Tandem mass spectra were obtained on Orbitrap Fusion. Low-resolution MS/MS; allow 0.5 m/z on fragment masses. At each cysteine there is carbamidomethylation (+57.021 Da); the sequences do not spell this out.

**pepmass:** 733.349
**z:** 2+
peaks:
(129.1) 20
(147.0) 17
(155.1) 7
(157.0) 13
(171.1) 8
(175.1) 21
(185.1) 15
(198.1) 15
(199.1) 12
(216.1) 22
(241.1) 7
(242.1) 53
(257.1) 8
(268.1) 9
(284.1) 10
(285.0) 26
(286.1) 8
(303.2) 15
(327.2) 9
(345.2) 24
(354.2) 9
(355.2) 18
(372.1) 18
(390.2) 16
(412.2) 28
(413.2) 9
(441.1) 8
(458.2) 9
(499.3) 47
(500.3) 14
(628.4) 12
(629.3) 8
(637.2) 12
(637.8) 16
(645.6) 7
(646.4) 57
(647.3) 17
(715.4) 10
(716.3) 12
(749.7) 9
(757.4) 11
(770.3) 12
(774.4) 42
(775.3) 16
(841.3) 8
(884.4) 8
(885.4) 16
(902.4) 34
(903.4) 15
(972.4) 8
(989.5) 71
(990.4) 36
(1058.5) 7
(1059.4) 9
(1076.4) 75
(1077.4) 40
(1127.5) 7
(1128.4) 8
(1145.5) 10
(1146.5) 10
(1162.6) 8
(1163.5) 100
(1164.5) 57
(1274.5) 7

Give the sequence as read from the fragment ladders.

From precursor m/z 733.349 and charge 2+, the neutral mass comes to 1464.683 Da.

Start at 19.018 (water plus a proton) and follow the y series from the C-terminus:
y? 185.1: +166.1 = a gap of unknown composition
y? 242.1: +57.0 = G
y? 355.2: +113.1 = L/I
y? 412.2: +57.0 = G
y? 499.3: +87.1 = S
y? 646.4: +147.1 = F
y? 774.4: +128.0 = K/Q
y? 902.4: +128.0 = K/Q
y? 989.5: +87.1 = S
y? 1076.4: +86.9 = S
y? 1163.5: +87.1 = S
Subtracting the last y ion from MH+: 302.2 = a gap of unknown composition

From a start of one proton (1.007), the b ions read from the N-terminal end:
b2 175.1: +174.1 = maybe S + S
b3 303.2: +128.1 = K/Q
b4 390.2: +87.0 = S

So far the sequence reads [174.1 Da](K/Q)SSS(K/Q)(K/Q)FSGLG[166.1 Da], with masses in place of the unread parts. Read L as L or I.

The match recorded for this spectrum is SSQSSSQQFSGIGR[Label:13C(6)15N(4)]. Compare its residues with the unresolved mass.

174.1 Da is SS, whose residues add up to 174.064.
166.1 Da is R[Label:13C(6)15N(4)], whose residues add up to 166.109.
Calculated mass 1464.683 Da; observed 1464.683 Da.

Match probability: 0.99
Matched peaks: y1 +R[Label:13C(6)15N(4)] = 185.1 | y2 +G = 242.1 | y3 +I = 355.2 | y4 +G = 412.2 | y5 +S = 499.3 | y6 +F = 646.4 | y7 +Q = 774.4 | y8 +Q = 902.4 | y9 +S = 989.5 | y10 +S = 1076.4 | y11 +S = 1163.5 | b2 +SS = 175.1 | b3 +Q = 303.2 | b4 +S = 390.2 | y7-NH3 = 757.4 | y8-H2O = 884.4 | y8-NH3 = 885.4 | y9-NH3 = 972.4 | y10-H2O = 1058.5 | y11-NH3 = 1146.5 | y12-NH3 = 1274.5 | b2-H2O = 157.0 | b3-H2O = 285.0 | b4-H2O = 372.1 | a2 = 147.0 | y4 13C = 413.2 | y5 13C = 500.3 | y6 13C = 647.3 | y7 13C = 775.3 | y8 13C = 903.4 | y9 13C = 990.4 | y10 13C = 1077.4 | y11 13C = 1164.5